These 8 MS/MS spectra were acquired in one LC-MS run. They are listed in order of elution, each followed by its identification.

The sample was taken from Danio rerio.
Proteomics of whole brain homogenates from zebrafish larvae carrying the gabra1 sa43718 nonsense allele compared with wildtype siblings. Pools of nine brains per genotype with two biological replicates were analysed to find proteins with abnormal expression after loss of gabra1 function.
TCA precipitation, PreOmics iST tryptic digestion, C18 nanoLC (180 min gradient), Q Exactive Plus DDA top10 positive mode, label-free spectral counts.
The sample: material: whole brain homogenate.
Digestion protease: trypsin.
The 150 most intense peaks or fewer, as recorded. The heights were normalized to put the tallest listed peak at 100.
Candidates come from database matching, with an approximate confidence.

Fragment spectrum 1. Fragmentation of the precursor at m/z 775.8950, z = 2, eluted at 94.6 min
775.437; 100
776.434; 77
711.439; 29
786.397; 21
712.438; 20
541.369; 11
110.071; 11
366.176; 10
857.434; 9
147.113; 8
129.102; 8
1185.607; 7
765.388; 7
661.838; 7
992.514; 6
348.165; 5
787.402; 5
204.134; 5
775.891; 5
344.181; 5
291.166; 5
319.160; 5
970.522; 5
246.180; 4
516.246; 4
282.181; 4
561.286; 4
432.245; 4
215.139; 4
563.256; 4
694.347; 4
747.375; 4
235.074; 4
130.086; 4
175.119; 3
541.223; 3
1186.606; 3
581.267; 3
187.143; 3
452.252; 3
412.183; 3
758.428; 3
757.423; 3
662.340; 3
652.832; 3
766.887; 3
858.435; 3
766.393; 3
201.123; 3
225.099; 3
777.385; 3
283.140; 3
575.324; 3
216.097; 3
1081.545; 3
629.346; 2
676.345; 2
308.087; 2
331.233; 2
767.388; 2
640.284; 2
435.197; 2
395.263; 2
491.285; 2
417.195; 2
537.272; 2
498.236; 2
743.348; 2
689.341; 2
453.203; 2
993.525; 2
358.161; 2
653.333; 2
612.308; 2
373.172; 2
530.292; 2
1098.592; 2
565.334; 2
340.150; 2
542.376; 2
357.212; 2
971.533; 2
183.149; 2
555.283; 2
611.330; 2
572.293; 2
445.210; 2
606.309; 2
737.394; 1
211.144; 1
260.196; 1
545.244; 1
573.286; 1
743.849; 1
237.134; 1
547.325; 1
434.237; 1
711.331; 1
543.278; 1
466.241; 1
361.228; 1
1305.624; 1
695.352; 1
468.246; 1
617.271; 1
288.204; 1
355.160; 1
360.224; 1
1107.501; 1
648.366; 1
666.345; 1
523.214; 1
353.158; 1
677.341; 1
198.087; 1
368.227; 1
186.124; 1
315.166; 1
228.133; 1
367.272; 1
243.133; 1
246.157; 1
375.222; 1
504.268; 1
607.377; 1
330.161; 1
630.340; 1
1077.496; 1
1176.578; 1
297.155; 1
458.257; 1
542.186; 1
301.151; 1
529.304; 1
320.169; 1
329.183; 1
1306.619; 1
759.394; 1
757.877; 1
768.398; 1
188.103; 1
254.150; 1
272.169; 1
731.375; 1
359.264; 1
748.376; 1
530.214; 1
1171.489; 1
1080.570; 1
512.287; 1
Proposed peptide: EVHSQLAPGQEEVK [confident]
Monoisotopic mass: 1549.7736 Da; Matched intensity: 32%; Backbone bonds with an ion: 11 of 13; Protein: Caveolae-associated protein 2b (cavin2b, F1R665); Location: 372-385; Protein's organism: Danio rerio; Neutral mass: 1549.775 Da; Order taken from the database: E1-V2, G9-Q10
Labelled peaks: 110.071 imm(H) | 129.102 y1-H2O | 130.086 y1-NH3 | 147.113 y1 | 201.123 a2 | 246.180 y2 | 282.181 int. LAP | 283.140 int. PGQ | 329.183 int. SQL | 340.150 int. EEV-H2O | 348.165 b3-H2O | 353.158 int. HSQ | 357.212 y3-H2O | 358.161 int. EEV | 366.176 b3 | 375.222 y3 | 412.183 int. PGQE | 435.197 b4-H2O | 453.203 b4 | 466.241 int. HSQL | 504.268 y4 | 541.223 int. PGQEE | 563.256 b5-H2O | 581.267 b5 | 652.832 y12-H2O²⁺ | 653.333 y12-H2O²⁺ iso1 | 661.838 y12²⁺ | 662.340 y12²⁺ iso1 | 676.345 b6-H2O | 689.341 y6 | 694.347 b6 | 695.352 b6 iso1 | 737.394 a7 | 747.375 b7-H2O | 748.376 b7-H2O iso1 | 765.388 b7 | 766.393 b7 iso1 | 766.887 parent-H2O²⁺ | 767.388 parent-H2O²⁺ iso1 | 775.891 parent²⁺ | 786.397 y7 | 787.402 y7 iso1 | 857.434 y8 | 858.435 y8 iso1 | 970.522 y9 | 971.533 y9 iso1 | 1080.570 y10-H2O | 1081.545 y10-NH3 | 1185.607 y11 | 1186.606 y11 iso1

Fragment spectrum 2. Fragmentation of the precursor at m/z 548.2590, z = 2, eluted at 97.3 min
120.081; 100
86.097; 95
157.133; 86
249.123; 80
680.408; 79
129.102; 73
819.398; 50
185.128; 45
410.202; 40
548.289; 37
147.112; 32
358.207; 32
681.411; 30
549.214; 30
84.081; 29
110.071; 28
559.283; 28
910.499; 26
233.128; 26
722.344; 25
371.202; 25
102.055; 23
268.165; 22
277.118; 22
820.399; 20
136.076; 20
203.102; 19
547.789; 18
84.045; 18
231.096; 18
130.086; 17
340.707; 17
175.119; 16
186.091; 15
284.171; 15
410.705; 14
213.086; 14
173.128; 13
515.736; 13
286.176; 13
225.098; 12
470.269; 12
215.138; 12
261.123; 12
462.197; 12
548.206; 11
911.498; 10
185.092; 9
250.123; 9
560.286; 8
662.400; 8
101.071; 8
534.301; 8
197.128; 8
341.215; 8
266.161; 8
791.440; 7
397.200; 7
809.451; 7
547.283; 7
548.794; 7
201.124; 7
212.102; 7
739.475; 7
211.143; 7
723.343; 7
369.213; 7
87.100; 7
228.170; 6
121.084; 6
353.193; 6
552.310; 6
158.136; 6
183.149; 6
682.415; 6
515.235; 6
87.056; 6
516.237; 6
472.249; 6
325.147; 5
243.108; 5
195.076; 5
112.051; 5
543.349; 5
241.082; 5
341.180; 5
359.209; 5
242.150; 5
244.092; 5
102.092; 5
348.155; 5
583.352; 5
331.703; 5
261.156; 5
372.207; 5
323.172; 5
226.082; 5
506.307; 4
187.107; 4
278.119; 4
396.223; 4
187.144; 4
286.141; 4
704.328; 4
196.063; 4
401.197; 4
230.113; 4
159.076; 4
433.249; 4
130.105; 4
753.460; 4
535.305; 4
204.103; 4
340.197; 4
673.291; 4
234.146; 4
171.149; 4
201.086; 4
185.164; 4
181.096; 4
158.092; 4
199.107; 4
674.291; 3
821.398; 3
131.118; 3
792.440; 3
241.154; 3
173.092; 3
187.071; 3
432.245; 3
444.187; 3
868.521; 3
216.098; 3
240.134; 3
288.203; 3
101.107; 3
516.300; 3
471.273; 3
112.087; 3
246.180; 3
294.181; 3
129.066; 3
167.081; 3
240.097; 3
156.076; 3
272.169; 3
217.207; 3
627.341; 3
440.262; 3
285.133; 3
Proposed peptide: FEPYSNPNK [confident]
Monoisotopic mass: 1094.5033 Da; Matched intensity: 38%; Backbone bonds with an ion: 7 of 8; Protein: Heterogeneous nuclear ribonucleoprotein M (hnrnpm, F1R2E0); Location: 38-46; Protein's organism: Danio rerio; Neutral mass: 1094.503 Da; Order taken from the database: F1-E2
Labelled peaks: 84.045 imm(E-H2O) | 84.081 imm(K-NH3) | 87.056 imm(N) | 101.107 imm(K) | 102.055 imm(E) | 120.081 imm(F) | 121.084 imm(F) iso1 | 129.102 y1-H2O | 130.086 y1-NH3 | 130.105 y1-H2O iso1 | 136.076 imm(Y) | 147.112 y1 | 249.123 a2 | 261.156 y2 | 277.118 b2 | 278.119 b2 iso1 | 340.197 y3-H2O | 341.180 y3-NH3 | 348.155 int. PYS | 358.207 y3 | 359.209 y3 iso1 | 401.197 y7-H2O²⁺ | 410.202 y7²⁺ | 410.705 y7²⁺ iso1 | 462.197 int. PYSN | 472.249 y4 | 559.283 y5 | 560.286 y5 iso1 | 673.291 int. PYSNPN | 674.291 int. PYSNPN iso1 | 704.328 y6-H2O | 722.344 y6 | 723.343 y6 iso1 | 819.398 y7 | 820.399 y7 iso1 | 821.398 y7 iso2

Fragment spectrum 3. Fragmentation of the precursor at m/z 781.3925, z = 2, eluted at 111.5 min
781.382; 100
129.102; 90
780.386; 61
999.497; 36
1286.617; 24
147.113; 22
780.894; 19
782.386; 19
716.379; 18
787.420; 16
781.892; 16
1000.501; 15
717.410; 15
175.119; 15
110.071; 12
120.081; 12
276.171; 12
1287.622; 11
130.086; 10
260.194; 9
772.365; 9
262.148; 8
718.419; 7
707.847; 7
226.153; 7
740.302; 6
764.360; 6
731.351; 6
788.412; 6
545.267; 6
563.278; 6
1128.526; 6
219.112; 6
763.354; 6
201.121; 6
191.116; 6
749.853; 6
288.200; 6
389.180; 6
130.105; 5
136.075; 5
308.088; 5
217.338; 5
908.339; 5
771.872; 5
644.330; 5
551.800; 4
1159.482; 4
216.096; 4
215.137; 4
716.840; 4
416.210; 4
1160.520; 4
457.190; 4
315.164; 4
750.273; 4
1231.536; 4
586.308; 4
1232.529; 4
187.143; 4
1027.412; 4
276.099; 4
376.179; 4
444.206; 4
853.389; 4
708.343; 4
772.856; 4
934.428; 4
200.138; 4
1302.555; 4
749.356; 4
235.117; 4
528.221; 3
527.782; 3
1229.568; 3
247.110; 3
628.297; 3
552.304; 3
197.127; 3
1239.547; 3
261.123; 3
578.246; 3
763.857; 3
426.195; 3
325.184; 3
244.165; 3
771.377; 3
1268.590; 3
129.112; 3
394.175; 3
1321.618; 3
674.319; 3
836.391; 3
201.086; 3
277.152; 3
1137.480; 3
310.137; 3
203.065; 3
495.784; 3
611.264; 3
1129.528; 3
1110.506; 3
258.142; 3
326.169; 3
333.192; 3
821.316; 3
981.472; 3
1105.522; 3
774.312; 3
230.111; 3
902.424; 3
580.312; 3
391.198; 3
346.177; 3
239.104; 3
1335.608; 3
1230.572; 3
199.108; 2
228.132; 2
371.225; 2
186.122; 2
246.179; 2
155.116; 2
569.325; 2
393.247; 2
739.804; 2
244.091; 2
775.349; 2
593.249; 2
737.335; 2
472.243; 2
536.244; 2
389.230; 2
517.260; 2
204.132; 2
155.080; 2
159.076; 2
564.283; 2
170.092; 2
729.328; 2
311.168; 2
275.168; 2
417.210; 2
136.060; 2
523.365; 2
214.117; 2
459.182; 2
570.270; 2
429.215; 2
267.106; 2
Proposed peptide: FKGTEPDAPTEELK [confident]
Monoisotopic mass: 1560.7672 Da; Matched intensity: 46%; Backbone bonds with an ion: 9 of 13; Protein: peptidylprolyl isomerase (fkbp3, Q503C0); Location: 71-84; Protein's organism: Danio rerio; Neutral mass: 1560.770 Da; Order taken from the database: P6-D7, P9-E12
Labelled peaks: 120.081 imm(F) | 129.102 y1-H2O | 130.086 y1-NH3 | 130.105 y1-H2O iso1 | 147.113 y1 | 260.194 y2 | 276.171 b2 | 333.192 b3 | 371.225 y3-H2O | 416.210 int. KGTE | 417.210 int. KGTE iso1 | 457.190 int. PTEE | 545.267 b5-H2O | 563.278 b5 | 564.283 b5 iso1 | 611.264 int. PDAPTE | 707.847 y13²⁺ | 708.343 y13²⁺ iso1 | 716.379 y6 | 775.349 b7 | 781.382 parent²⁺ | 787.420 y7 | 981.472 y9-H2O | 999.497 y9 | 1000.501 y9 iso1 | 1110.506 y10-H2O | 1128.526 y10 | 1129.528 y10 iso1 | 1229.568 y11 | 1230.572 y11 iso1 | 1268.590 y12-H2O | 1286.617 y12 | 1287.622 y12 iso1 | 1302.555 b12

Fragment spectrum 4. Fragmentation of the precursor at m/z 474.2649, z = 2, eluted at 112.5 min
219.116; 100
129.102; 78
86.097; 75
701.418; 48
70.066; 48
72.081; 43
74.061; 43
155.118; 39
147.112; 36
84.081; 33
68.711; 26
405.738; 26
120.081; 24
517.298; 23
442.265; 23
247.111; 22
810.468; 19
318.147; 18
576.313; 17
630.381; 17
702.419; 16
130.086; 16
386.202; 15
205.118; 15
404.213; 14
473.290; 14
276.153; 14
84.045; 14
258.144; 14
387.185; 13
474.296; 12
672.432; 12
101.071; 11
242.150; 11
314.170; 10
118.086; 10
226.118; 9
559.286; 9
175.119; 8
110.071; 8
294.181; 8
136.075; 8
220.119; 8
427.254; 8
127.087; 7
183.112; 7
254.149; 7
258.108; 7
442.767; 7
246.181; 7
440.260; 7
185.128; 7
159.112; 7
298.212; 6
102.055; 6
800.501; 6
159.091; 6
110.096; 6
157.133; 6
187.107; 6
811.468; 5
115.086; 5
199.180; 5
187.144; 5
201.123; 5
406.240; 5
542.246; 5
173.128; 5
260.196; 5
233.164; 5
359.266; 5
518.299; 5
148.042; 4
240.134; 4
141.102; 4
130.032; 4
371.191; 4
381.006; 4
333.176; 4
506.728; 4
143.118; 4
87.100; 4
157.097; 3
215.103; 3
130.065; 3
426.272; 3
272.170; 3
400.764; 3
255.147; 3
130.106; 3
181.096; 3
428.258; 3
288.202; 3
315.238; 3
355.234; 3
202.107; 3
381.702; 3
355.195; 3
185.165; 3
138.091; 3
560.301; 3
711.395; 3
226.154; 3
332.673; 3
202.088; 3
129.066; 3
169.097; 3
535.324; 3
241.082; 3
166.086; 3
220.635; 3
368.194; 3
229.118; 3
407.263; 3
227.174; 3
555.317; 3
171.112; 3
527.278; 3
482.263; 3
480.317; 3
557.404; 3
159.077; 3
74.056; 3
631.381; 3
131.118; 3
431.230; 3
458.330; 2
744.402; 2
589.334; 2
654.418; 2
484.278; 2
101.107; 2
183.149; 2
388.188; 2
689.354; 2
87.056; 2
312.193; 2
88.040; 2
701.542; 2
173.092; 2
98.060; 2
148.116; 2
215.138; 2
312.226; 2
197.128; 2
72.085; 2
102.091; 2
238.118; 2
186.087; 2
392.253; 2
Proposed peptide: M(+15.99)VALLQEK [confident]
Monoisotopic mass: 946.5158 Da; Matched intensity: 51%; Backbone bonds with an ion: 6 of 7; Neutral mass: 946.515 Da; Order taken from the database: M1-V2
Labelled peaks: 72.081 imm(V) | 84.045 imm(E-H2O) | 84.081 imm(K-NH3) | 86.097 imm(L/I) | 87.100 imm(L/I) iso1 | 101.071 imm(Q) | 101.107 imm(K) | 102.055 imm(E) | 129.102 y1-H2O | 130.086 y1-NH3 | 147.112 y1 | 148.116 y1 iso1 | 183.112 b2-CH4SO | 219.116 a2 | 220.119 a2 iso1 | 247.111 b2 | 254.149 b3-CH4SO | 258.144 y2-H2O | 276.153 y2 | 298.212 int. ALL | 318.147 b3 | 355.234 int. LLQ | 371.191 int. LQE | 386.202 y3-H2O | 387.185 y3-NH3 | 388.188 y3-NH3 iso1 | 404.213 y3 | 426.272 int. ALLQ | 431.230 b4 | 442.265 parent-CH4SO²⁺ | 442.767 parent-CH4SO²⁺ iso1 | 480.317 b5-CH4SO | 484.278 int. LLQE | 517.298 y4 | 518.299 y4 iso1 | 630.381 y5 | 631.381 y5 iso1 | 701.418 y6 | 702.419 y6 iso1

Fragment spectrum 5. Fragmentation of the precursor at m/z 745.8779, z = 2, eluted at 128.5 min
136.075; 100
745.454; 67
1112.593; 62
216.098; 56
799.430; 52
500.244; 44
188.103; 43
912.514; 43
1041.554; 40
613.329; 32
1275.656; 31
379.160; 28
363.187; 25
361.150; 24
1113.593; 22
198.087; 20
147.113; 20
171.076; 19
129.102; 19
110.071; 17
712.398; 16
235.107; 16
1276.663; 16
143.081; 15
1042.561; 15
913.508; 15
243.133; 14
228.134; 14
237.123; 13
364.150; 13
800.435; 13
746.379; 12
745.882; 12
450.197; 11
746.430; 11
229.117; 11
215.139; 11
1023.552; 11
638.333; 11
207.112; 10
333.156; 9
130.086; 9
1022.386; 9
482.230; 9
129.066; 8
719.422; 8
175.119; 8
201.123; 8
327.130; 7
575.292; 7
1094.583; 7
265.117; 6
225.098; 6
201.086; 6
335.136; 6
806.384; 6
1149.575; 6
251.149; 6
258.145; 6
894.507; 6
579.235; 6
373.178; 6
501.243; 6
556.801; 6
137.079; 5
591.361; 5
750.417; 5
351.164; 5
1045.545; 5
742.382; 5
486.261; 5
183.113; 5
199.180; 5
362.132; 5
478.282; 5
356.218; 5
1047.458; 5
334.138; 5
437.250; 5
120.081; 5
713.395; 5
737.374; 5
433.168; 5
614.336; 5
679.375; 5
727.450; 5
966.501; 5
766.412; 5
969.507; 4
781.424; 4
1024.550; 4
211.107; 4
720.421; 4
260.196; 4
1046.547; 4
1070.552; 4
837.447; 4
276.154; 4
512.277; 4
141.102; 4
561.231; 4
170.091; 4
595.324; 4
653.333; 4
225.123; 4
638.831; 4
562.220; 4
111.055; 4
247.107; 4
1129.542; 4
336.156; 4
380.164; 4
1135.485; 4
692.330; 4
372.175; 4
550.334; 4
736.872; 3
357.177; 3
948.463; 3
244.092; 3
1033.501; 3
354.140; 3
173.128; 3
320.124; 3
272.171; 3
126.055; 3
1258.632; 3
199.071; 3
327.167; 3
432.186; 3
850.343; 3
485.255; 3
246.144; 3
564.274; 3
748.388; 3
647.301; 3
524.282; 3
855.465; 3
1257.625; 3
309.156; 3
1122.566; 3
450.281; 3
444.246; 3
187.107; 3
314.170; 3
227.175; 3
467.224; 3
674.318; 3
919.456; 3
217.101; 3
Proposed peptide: NTYAELSVLHSEK [confident]
Monoisotopic mass: 1489.7413 Da; Matched intensity: 71%; Backbone bonds with an ion: 11 of 12; Protein: Embryonic globin beta e2 (hbbe2, Q7T1B0); Location: 84-96; Protein's organism: Danio rerio; Neutral mass: 1489.741 Da; Order taken from the database: N1-T2
Labelled peaks: 110.071 imm(H) | 129.102 y1-H2O | 130.086 y1-NH3 | 136.075 imm(Y) | 137.079 imm(Y) iso1 | 147.113 y1 | 173.128 int. LS-CO | 183.113 int. LS-H2O | 187.107 int. SV | 188.103 a2 | 198.087 b2-H2O | 199.071 b2-NH3 | 201.086 int. AE | 201.123 int. LS | 207.112 int. YA-CO | 215.139 int. EL-CO | 216.098 b2 | 217.101 b2 iso1 | 225.098 int. HS | 225.123 int. EL-H2O | 235.107 int. YA | 237.123 int. TY-CO | 243.133 int. EL | 247.107 int. TY-H2O | 251.149 int. LH | 258.145 y2-H2O | 265.117 int. TY | 276.154 y2 | 314.170 int. AEL | 336.156 int. TYA | 351.164 a3 | 354.140 int. HSE | 361.150 b3-H2O | 362.132 b3-NH3 | 363.187 y3 | 364.150 int. YAE | 379.160 b3 | 380.164 b3 iso1 | 432.186 b4-H2O | 433.168 b4-NH3 | 437.250 int. SVLH | 450.197 b4 | 467.224 int. LHSE | 482.230 y4-H2O | 500.244 y4 | 501.243 y4 iso1 | 512.277 y9-H2O²⁺ | 556.801 y10²⁺ | 561.231 b5-H2O | 579.235 b5 | 595.324 y5-H2O | 613.329 y5 | 614.336 y5 iso1 | 638.333 y11²⁺ | 638.831 y11²⁺ iso1 | 674.318 b6-H2O | 692.330 b6 | 712.398 y6 | 736.872 parent-H2O²⁺ | 737.374 parent-H2O²⁺ iso1 | 745.882 parent²⁺ | 746.379 parent²⁺ iso1 | 781.424 y7-H2O | 799.430 y7 | 800.435 y7 iso1 | 894.507 y8-H2O | 912.514 y8 | 1023.552 y9-H2O | 1024.550 y9-H2O iso1 | 1041.554 y9 | 1042.561 y9 iso1 | 1094.583 y10-H2O | 1112.593 y10 | 1113.593 y10 iso1 | 1258.632 y11-NH3 | 1275.656 y11 | 1276.663 y11 iso1

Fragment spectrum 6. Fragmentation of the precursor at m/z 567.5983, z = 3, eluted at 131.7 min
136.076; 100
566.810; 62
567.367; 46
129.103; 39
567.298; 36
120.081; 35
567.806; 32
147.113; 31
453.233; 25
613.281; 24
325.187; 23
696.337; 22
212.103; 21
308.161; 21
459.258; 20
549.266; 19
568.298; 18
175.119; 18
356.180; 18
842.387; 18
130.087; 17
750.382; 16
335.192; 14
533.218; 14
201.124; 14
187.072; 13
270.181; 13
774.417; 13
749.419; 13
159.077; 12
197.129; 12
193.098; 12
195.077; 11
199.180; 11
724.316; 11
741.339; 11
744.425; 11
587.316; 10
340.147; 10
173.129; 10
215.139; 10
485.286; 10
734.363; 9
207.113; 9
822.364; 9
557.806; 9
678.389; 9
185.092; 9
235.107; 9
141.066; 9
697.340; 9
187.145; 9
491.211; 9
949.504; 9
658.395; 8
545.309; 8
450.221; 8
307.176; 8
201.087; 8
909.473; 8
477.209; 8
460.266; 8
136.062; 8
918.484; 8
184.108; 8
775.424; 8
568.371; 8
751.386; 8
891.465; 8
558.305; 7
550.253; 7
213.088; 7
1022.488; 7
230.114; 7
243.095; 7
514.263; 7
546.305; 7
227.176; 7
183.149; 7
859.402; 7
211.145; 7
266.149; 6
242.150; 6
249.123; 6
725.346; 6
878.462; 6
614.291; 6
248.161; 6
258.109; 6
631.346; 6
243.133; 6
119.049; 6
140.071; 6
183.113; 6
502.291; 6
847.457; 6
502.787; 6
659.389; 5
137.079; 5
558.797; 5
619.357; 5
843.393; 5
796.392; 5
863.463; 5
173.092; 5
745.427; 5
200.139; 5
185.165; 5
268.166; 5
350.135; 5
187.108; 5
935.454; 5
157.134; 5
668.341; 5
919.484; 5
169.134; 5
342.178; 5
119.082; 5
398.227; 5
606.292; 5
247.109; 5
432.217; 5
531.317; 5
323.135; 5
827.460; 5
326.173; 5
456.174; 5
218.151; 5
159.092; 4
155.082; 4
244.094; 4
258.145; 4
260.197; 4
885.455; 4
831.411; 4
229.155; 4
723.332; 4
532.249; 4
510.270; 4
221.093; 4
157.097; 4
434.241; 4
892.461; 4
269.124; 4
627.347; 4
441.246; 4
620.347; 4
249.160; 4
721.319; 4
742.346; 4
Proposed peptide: KAYADFYTQYDSTK [confident]
Monoisotopic mass: 1699.7730 Da; Matched intensity: 27%; Backbone bonds with an ion: 11 of 13; Protein: Cytochrome c oxidase subunit 6C (cox6c, Q6ZM23); Location: 44-57; Protein's organism: Danio rerio; Neutral mass: 1699.773 Da; Order taken from the database: K1-A2, Y3-A4
Labelled peaks: 120.081 imm(F) | 129.103 y1-H2O | 130.087 y1-NH3 | 136.076 imm(Y) | 137.079 imm(Y) iso1 | 147.113 y1 | 159.092 y3-H2O²⁺ | 183.113 b2-NH3 | 200.139 b2 | 248.161 y2 | 335.192 y3 | 350.135 int. YAD | 434.241 b4 | 450.221 y4 | 549.266 b5 | 613.281 y5 | 668.341 a6 | 696.337 b6 | 697.340 b6 iso1 | 723.332 y6-H2O | 724.316 y6-NH3 | 741.339 y6 | 742.346 y6 iso1 | 842.387 y7 | 843.393 y7 iso1 | 859.402 b7
Another precursor seems to contribute: GEAEAFALEAK (2+), giving 187.072 b2 | 218.151 y2 | 258.109 b3 | 531.317 y5 | 749.419 y7 | 878.462 y8 | 949.504 y9

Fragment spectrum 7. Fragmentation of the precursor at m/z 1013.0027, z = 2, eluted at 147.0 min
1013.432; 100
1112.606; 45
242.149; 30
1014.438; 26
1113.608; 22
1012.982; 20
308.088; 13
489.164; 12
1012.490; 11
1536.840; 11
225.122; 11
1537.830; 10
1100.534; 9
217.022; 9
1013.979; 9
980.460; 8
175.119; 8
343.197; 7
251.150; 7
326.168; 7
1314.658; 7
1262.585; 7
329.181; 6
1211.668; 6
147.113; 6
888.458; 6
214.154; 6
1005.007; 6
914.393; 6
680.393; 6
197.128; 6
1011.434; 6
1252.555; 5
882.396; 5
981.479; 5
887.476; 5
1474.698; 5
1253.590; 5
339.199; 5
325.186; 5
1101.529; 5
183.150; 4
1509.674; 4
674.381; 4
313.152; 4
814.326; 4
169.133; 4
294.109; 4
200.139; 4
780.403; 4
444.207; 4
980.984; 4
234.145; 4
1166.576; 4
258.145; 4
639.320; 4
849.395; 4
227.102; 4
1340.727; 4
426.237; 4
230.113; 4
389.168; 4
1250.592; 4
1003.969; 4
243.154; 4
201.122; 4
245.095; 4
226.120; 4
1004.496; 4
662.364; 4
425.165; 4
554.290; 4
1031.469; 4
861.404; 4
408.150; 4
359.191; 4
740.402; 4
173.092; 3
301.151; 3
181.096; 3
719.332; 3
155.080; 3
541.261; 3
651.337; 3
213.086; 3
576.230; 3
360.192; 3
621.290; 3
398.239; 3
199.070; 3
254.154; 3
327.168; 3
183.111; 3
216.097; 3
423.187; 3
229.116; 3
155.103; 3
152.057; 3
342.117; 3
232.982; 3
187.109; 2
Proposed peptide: M(+15.99)PDEPVEVPGAGGVGGAGVVSK [fairly confident]
Monoisotopic mass: 2023.9885 Da; Matched intensity: 25%; Backbone bonds with an ion: 9 of 21; Protein: Bromodomain-containing protein 3a isoform X1 (brd3a, A0AC58I827); Location: 399-420; Protein's organism: Danio rerio; Neutral mass: 2023.991 Da; Order taken from the database: M1-P2, D3-E4, P5-V6, P9-G13, G15-V20
Labelled peaks: 147.113 y1 | 181.096 b2-CH4SO | 226.120 int. PGA | 234.145 y2 | 245.095 b2 | 325.186 int. VPGA | 326.168 int. EPV | 343.197 int. GVVS | 425.165 b4-CH4SO | 489.164 b4 | 621.290 b6-CH4SO | 674.381 y8 | 814.326 b7 | 849.395 b8-CH4SO | 1004.496 parent-NH3²⁺ | 1112.606 y14 | 1113.608 y14 iso1 | 1211.668 y15 | 1252.555 b13 | 1340.727 y16 | 1536.840 y18 | 1537.830 y18 iso1

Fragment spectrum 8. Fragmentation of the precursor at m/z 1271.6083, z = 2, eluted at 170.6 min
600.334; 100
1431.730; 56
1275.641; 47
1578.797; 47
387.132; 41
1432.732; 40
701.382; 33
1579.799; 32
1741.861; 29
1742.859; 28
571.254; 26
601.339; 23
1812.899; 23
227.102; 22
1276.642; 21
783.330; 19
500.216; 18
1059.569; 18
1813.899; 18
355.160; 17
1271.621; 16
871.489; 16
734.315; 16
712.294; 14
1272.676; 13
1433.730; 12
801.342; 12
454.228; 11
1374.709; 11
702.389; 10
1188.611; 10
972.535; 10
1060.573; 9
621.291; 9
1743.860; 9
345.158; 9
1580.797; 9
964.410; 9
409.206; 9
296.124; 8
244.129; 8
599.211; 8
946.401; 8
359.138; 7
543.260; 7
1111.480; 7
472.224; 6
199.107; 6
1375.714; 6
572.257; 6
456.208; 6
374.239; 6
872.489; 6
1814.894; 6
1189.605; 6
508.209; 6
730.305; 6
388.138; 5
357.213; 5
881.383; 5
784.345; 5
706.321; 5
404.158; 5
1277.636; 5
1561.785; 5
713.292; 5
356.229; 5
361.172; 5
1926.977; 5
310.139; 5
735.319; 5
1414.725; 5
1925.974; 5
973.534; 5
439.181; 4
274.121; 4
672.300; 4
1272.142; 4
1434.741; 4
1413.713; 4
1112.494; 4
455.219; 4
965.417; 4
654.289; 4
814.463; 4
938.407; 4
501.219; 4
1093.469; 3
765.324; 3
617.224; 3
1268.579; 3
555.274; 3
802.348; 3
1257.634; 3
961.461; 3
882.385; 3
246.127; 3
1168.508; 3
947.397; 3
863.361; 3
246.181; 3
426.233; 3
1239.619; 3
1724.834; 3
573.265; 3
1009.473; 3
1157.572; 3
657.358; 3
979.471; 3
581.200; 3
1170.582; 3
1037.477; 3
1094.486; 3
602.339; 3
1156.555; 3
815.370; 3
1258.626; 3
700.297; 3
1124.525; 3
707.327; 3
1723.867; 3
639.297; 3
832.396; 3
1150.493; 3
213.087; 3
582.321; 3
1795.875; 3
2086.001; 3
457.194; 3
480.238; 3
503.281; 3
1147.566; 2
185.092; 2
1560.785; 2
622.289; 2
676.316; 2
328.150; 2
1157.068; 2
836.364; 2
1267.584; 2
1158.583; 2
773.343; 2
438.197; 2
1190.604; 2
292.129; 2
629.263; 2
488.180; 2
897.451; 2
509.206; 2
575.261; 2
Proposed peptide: ETPEC(+57.02)LAYFGVSESTGLTPEQVK [confident]
Monoisotopic mass: 2541.1945 Da; Matched intensity: 82%; Backbone bonds with an ion: 20 of 22; Protein: Calcium-transporting ATPase (atp2a1, Q642Z0); Location: 8-30; Protein's organism: Danio rerio; Neutral mass: 2541.202 Da; Order taken from the database: E1-T2, V22-K23
Labelled peaks: 199.107 int. TP | 213.087 b2-H2O | 227.102 int. PE | 244.129 int. GVS | 246.127 int. C(+57.02)L-CO | 246.181 y2 | 274.121 int. C(+57.02)L | 310.139 b3-H2O | 328.150 b3 | 345.158 int. C(+57.02)LA | 355.160 int. PEQ | 356.229 y3-H2O | 357.213 y3-NH3 | 374.239 y3 | 387.132 int. PEC(+57.02) | 388.138 int. PEC(+57.02) iso1 | 439.181 b4-H2O | 454.228 int. PEQV | 456.208 int. TPEQ | 457.194 b4 | 488.180 int. TPEC(+57.02) | 500.216 int. PEC(+57.02)L | 501.219 int. PEC(+57.02)L iso1 | 503.281 y4 | 571.254 int. PEC(+57.02)LA | 572.257 int. PEC(+57.02)LA iso1 | 573.265 int. PEC(+57.02)LA iso2 | 582.321 y5-H2O | 599.211 b5-H2O | 600.334 y5 | 601.339 y5 iso1 | 602.339 y5 iso2 | 617.224 b5 | 701.382 y6 | 702.389 y6 iso1 | 712.294 b6-H2O | 713.292 b6-H2O iso1 | 730.305 b6 | 734.315 int. PEC(+57.02)LAY | 735.319 int. PEC(+57.02)LAY iso1 | 773.343 a7 | 783.330 b7-H2O | 801.342 b7 | 802.348 b7 iso1 | 814.463 y7 | 871.489 y8 | 872.489 y8 iso1 | 946.401 b8-H2O | 947.397 b8-H2O iso1 | 964.410 b8 | 965.417 b8 iso1 | 972.535 y9 | 973.534 y9 iso1 | 1059.569 y10 | 1060.573 y10 iso1 | 1093.469 b9-H2O | 1111.480 b9 | 1147.566 y21-H2O²⁺ | 1150.493 b10-H2O | 1156.555 y21²⁺ | 1168.508 b10 | 1188.611 y11 | 1189.605 y11 iso1 | 1190.604 y11 iso2 | 1257.634 y12-H2O | 1275.641 y12 | 1276.642 y12 iso1 | 1277.636 y12 iso2 | 1374.709 y13 | 1375.714 y13 iso1 | 1413.713 y14-H2O | 1414.725 y14-H2O iso1 | 1431.730 y14 | 1432.732 y14 iso1 | 1433.730 y14 iso2 | 1434.741 y14 iso3 | 1560.785 y15-H2O | 1561.785 y15-NH3 | 1578.797 y15 | 1579.799 y15 iso1 | 1580.797 y15 iso2 | 1723.867 y16-H2O | 1724.834 y16-NH3 | 1741.861 y16 | 1742.859 y16 iso1 | 1743.860 y16 iso2 | 1795.875 y17-NH3 | 1812.899 y17 | 1813.899 y17 iso1 | 1814.894 y17 iso2 | 1925.974 y18 | 1926.977 y18 iso1 | 2086.001 y19